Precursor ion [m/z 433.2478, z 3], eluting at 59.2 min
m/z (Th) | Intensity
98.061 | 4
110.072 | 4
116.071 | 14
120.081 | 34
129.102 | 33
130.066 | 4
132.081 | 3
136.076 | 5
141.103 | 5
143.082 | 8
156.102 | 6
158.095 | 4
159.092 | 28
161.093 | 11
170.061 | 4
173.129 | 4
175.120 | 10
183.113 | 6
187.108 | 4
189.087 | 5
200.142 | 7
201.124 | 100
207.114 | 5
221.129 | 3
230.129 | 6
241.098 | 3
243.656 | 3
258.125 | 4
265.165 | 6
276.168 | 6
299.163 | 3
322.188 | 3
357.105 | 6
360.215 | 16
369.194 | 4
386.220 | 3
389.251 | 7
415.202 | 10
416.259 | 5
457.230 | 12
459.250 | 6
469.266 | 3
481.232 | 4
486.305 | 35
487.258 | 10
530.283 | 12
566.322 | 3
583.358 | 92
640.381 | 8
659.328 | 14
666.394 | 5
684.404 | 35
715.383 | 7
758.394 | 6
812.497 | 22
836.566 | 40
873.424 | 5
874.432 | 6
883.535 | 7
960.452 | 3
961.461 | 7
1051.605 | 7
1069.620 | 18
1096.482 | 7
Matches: {"DIWAKTPPITR": "firm, 99%"}
Modified residues: none; Chemical formula: C60H96N16O16; Error: +2.0 ppm; Cleavages seen: 9 of 10; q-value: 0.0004; Organism: Homo sapiens; Order taken from the database: D1-I2
Peak identities: {"175.120": "y1 +R", "276.168": "y2 +T", "389.251": "y3 +I", "486.305": "y4 +P", "243.656": "y4(2+)", "583.358": "y5 +P", "684.404": "y6 +T", "812.497": "y7 +K", "883.535": "y8 +A", "1069.620": "y9 +W", "415.202": "b3 +DIW", "715.383": "b6 +AKT", "158.095": "y1-NH3", "566.322": "y5-NH3", "666.394": "y6-H2O", "1051.605": "y9-H2O", "201.124": "a2", "200.142": "int. AK", "230.129": "int. WA-CO", "258.125": "int. WA", "386.220": "int. WAK", "159.092": "imm W"}

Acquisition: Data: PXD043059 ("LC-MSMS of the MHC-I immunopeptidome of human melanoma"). The sample was obtained from Homo sapiens. Conditions of this sample: extract: MHC class I immunoprecipitated peptides. Protease: none. For these measurements the instrument was orbitrap.